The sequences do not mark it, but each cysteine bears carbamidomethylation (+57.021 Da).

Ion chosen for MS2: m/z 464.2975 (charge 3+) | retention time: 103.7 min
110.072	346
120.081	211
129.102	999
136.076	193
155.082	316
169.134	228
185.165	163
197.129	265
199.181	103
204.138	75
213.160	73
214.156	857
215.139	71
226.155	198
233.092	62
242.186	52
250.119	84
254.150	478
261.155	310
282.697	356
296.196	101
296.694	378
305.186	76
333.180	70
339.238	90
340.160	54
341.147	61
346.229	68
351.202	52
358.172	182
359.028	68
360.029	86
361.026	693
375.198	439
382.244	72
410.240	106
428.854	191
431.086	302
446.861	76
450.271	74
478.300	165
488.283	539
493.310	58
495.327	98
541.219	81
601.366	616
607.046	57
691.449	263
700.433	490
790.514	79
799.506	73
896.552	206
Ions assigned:
* 261.155 = y2+ +NK
* 375.198 = y3+ +N
* 488.283 = y4+ +L
* 601.366 = y5+ +L
* 700.433 = y6+ +V
* 799.506 = y7+ +V
* 896.552 = y8+ +P
* 242.186 = b2+ +LK
* 339.238 = b3+ +P
* 495.327 = b5+ +GV
* 296.694 = b6++ +P
* 691.449 = b7+ +V
* 346.229 = b7++
* 790.514 = b8+ +V
* 129.102 = y1-H2O+
* 358.172 = y3-NH3+
* 478.300 = b5-NH3+
* 254.150 = int. PGV
* 296.196 = int. VPV
* 351.202 = int. PGVP
* 382.244 = int. KPGV
* 450.271 = int. PGVPV
Ranked matches:
1. LKPGVPVVLLNNK 0.99
Modifications: none
Elemental formula: C65H115N17O16
Error: -0.1 ppm
Bond coverage: 9 of 12
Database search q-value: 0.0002
Order not fixed by the main ion series: L1-K2, G4-V5, N12-K13

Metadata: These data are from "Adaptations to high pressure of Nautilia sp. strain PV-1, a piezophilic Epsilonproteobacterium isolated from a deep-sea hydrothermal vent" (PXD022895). The sample was taken from Nautilia sp. PV-1. The sample: strain: PV-1; material: cells; genome: NZ_CP026530. The protease used was trypsin. Spectra were acquired on Q Exactive HF.